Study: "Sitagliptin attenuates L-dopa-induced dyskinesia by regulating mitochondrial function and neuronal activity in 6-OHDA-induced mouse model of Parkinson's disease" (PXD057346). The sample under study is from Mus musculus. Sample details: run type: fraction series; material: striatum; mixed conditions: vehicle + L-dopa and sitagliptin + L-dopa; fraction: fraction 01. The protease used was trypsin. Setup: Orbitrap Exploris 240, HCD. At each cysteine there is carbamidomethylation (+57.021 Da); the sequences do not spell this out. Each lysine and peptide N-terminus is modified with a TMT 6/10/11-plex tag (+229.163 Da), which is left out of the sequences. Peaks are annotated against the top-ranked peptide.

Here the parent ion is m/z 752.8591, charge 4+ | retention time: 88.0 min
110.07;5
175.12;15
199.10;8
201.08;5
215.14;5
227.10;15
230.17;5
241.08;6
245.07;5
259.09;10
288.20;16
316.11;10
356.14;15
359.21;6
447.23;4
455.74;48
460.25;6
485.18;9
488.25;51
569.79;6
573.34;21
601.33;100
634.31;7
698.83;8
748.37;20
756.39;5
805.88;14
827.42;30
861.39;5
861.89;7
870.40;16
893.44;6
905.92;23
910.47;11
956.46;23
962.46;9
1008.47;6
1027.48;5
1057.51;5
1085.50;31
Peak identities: 175.12 = y1, 288.20 = y2, 573.34 = y4, 910.47 = y7, 455.74 = y7 2+, 569.79 = y9 2+, 634.31 = y10 2+, 698.83 = y11 2+, 748.37 = y12 2+, 805.88 = y13 2+, 870.40 = y14 2+, 905.92 = y15 2+, 962.46 = y16 2+, 359.21 = b1, 488.25 = b2, 601.33 = b3, 827.42 = b5, 956.46 = b6, 1085.50 = b7, 756.39 = y6-NH3, 893.44 = y7-NH3, 447.23 = y7-NH3 2+, 1008.47 = y8-NH3, 861.39 = y14-H2O 2+, 861.89 = y14-NH3 2+, 460.25 = a2, 1057.51 = a7, 199.10 = internal PE-CO, 201.08 = internal AE, 227.10 = internal PE, 241.08 = internal EE-H2O, 245.07 = internal ED, 259.09 = internal EE, 316.11 = internal AED, 356.14 = internal PEE, 485.18 = internal PEEE, 110.07 = Imm-H, 230.17 = intact tag
Best match: EEIPEEELAEDVEEIDHAERELR (prob. 0.99)
Formula: C124[13C]4H203N32[15N]O50; Calculated monoisotopic mass: 3007.4461 Da; Cleavages seen: 17 of 22; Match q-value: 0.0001; Protein match: Plasma membrane calcium-transporting ATPase 1 (Atp2b1, G5E829); Measured neutral mass: 3007.407 Da